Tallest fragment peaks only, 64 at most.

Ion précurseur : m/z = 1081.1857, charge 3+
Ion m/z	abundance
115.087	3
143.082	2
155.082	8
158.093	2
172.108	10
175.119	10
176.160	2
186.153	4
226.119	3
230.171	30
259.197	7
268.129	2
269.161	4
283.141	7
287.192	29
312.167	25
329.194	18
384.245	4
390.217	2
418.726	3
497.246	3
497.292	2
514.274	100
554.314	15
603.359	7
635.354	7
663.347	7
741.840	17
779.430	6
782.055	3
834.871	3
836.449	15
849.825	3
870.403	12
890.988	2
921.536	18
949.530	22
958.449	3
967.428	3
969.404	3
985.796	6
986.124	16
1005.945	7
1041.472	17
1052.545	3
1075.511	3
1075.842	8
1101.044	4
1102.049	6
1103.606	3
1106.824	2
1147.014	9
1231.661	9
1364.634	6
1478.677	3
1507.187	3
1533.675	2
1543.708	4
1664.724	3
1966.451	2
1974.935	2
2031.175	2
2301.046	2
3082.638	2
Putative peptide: [+229.1629]-GPP[+15.9949]GPQGLPGQP[+15.9949]GTAGEP[+15.9949]GRDGNPGSDGQPGR
Probability: 75%
Runners-up: none found
Measured neutral mass: 3240.535 Da
Fragment assignments: {"internal GP": 155.082, "y1-NH3": 158.093, "y1": 175.119, "internal PQ": 226.119, "intact tag": 230.171, "a1": 259.197, "internal PP[+15.9949]G": 268.129, "internal GPQ": 283.141, "b1": 287.192, "y3-NH3": 312.167, "y3": 329.194, "b2": 384.245, "y5-NH3": 497.246, "b3": 497.292, "y5": 514.274, "b4": 554.314, "y15++": 741.840, "b6": 779.430, "y17++": 834.871, "b7": 836.449, "y9": 870.403, "a8": 921.536, "b8": 949.530, "y10-NH3": 967.428, "y31+++": 985.796, "y31+++ 13C": 986.124, "y21++": 1005.945, "y11": 1041.472, "parent-NH3+++": 1075.511, "parent-NH3+++ 13C": 1075.842, "b21++": 1101.044, "b10": 1103.606, "y24++": 1147.014, "b11": 1231.661, "b27++": 1364.634}

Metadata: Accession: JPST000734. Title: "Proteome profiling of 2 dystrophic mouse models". Sample from Mus musculus. Conditions of this sample: strain: C57BL/6 background; material: tibialis anterior muscle; health: mixed: healthy and Duchenne muscular dystrophy models; time: 16 weeks of age; multiplexed genotypes: wild type, mdx, mdx52 (3 mice each); fraction: IEF fraction 50. Protease: trypsin. Acquisition: HCD on Q Exactive.